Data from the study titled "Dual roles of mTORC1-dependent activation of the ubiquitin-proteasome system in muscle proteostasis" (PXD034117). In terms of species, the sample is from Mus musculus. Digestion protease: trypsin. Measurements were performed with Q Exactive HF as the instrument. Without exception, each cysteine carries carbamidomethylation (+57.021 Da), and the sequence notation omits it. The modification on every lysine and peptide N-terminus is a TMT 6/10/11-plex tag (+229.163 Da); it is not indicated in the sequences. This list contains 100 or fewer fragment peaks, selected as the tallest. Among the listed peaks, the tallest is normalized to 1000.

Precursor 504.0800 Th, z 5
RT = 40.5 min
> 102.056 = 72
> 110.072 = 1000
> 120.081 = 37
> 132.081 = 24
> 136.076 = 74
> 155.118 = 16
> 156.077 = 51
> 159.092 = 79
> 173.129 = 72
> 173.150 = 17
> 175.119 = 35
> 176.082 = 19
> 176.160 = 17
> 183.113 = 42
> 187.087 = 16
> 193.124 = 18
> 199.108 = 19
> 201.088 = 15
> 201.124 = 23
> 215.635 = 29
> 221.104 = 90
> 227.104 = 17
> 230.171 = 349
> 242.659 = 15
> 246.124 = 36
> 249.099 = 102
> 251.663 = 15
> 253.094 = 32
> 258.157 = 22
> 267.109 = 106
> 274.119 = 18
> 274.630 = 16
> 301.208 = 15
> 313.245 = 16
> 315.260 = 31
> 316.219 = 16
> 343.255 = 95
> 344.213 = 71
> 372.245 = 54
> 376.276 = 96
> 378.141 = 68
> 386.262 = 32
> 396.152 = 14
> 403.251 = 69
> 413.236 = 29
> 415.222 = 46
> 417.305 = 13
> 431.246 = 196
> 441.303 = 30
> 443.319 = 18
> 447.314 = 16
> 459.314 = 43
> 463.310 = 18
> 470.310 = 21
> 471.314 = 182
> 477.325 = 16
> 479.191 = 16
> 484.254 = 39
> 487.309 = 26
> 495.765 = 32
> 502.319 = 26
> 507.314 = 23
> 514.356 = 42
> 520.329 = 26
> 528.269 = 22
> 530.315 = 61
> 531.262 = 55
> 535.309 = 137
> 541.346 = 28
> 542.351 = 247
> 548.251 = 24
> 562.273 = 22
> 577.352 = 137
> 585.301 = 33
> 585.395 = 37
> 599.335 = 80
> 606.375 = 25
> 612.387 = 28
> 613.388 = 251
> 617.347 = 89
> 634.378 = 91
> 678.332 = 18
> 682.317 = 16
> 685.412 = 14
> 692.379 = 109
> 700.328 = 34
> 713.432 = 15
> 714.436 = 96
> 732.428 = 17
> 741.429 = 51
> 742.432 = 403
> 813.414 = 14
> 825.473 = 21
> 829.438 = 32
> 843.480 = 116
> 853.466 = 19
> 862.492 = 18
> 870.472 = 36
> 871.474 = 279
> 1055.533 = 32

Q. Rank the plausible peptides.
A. NSVSLSWTKPEHDGGSK
Certainty: near certain, 99%

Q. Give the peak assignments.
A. immonium H = 110.072 | intact tag = 230.171 | b2 = 431.246 | y4 = 577.352 | y5 = 692.379 | y1 = 376.276 | b4 = 617.347 | b4-H2O = 599.335 | immonium W = 159.092 | immonium E = 102.056 | b1 = 344.213 | a2 = 403.251 | b3 = 530.315 | y6 2+ = 415.222 | y8 = 1055.533 | y6 = 829.438 | b2-H2O = 413.236 | y3 = 520.329 | a3 = 502.319 | y8 2+ = 528.269 | y2 = 463.310 | internal SWTK = 732.428 | a1 = 316.219 | internal PEHD = 479.191 | y3-H2O 2+ = 251.663 | internal TKPE = 685.412